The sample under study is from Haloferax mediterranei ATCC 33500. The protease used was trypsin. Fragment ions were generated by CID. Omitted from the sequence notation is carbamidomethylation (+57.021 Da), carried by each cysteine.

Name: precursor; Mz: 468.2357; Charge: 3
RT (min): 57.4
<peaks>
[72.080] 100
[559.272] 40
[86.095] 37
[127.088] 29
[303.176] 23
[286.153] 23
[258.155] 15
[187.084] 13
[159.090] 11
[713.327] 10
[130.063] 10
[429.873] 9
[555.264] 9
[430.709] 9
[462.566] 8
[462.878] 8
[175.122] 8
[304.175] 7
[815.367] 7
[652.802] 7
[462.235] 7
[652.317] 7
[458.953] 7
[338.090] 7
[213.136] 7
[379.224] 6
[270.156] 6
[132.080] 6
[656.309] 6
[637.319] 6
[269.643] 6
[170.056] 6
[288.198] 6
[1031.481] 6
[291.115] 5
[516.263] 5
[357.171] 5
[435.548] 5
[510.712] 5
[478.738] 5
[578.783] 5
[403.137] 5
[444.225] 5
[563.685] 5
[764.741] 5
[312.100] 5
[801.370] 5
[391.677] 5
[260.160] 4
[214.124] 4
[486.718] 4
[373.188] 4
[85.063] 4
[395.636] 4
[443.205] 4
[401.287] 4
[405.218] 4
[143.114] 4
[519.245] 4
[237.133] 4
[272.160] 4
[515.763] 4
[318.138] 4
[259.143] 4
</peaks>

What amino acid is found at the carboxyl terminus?
R, arginine.

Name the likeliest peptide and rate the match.
1. VWSGLFGTHDQR [high]

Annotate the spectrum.
175.122 = y1; 303.176 = y2; 555.264 = y4; 656.309 = y5; 713.327 = y6; 357.171 = y6²⁺; 430.709 = y7²⁺; 515.763 = y9²⁺; 559.272 = y10²⁺; 652.317 = y11²⁺; 286.153 = b2; 373.188 = b3; 478.738 = y8-NH3²⁺; 462.235 = precursor-H2O³⁺; 462.566 = precursor-NH3³⁺; 443.205 = FGTH internal; 444.225 = WSGL internal; 72.080 = imm. V; 86.095 = imm. L/I; 159.090 = imm. W